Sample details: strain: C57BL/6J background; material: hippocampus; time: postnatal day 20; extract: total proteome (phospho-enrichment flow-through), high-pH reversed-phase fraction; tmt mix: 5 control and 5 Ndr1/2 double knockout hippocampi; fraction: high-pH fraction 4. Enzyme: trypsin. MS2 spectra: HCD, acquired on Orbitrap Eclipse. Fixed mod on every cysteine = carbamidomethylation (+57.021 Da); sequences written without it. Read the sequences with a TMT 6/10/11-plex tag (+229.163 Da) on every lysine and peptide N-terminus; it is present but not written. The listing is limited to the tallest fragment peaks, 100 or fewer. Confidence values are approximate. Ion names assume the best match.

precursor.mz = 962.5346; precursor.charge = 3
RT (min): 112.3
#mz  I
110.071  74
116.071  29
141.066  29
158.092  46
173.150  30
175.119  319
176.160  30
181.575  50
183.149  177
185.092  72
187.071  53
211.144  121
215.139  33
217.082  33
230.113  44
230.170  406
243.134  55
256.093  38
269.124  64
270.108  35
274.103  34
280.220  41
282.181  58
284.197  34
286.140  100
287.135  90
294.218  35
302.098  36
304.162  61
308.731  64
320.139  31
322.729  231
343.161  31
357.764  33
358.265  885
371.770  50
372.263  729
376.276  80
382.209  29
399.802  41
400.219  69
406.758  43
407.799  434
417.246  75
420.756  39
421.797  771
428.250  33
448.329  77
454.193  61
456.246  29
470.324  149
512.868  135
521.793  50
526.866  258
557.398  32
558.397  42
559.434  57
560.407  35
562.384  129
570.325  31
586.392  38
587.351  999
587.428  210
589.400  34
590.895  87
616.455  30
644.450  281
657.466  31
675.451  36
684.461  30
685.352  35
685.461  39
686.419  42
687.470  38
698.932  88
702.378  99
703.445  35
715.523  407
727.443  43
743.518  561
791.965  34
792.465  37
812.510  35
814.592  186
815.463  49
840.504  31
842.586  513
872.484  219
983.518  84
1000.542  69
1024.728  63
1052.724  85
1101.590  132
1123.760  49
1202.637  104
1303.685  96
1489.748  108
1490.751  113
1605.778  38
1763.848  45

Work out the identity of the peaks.
175.119: y1+ +R; 304.162: y2+ +E; 417.246: y3+ +L; 587.351: y5+ +GL; 702.378: y6+ +D; 815.463: y7+ +L; 872.484: y8+ +G; 1000.542: y9+ +Q; 1101.590: y10+ +T; 1202.637: y11+ +T; 1303.685: y12+ +T; 1489.748: y14+ +GE; 587.428: b1+ +K; 294.218: b1++; 644.450: b2+ +G; 322.729: b2++; 743.518: b3+ +V; 372.263: b3++; 842.586: b4+ +V; 421.797: b4++; 470.324: b5++ +P; 1052.724: b6+ +L; 526.866: b6++; 1123.760: b7+ +A; 562.384: b7++; 590.895: b8++ +G; 698.932: b10++ +TD; 727.443: b11++ +G; 791.965: b12++ +E; 158.092: y1-NH3+; 287.135: y2-NH3+; 400.219: y3-NH3+; 570.325: y5-NH3+; 685.352: y6-NH3+; 983.518: y9-NH3+; 559.434: a1+; 616.455: a2+; 715.523: a3+; 814.592: a4+; 1024.728: a6+; 183.149: int. PL-CO; 187.071: int. GE; 211.144: int. PL; 215.139: int. LE-CO; 217.082: int. TD; 230.113: int. TQ; 243.134: int. LE; 256.093: int. GTD-H2O; 274.103: int. GTD; 282.181: int. PLA; 284.197: int. GLL; 286.140: int. GLD; 302.098: int. DGE; 343.161: int. GLDG; 230.170: tag ion; 792.465: b12++ 13C; 1490.751: y14+ 13C

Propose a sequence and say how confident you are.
{"KGVVPLAGTDGETTTQGLDGLLER": "near certain, 99%"}

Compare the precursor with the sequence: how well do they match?
theoretical_mz=962.5377; error=-3.2 ppm.

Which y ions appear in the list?
y1, y2, y3, y5, y6, y7, y8, y9, y10, y11, y12 and y14.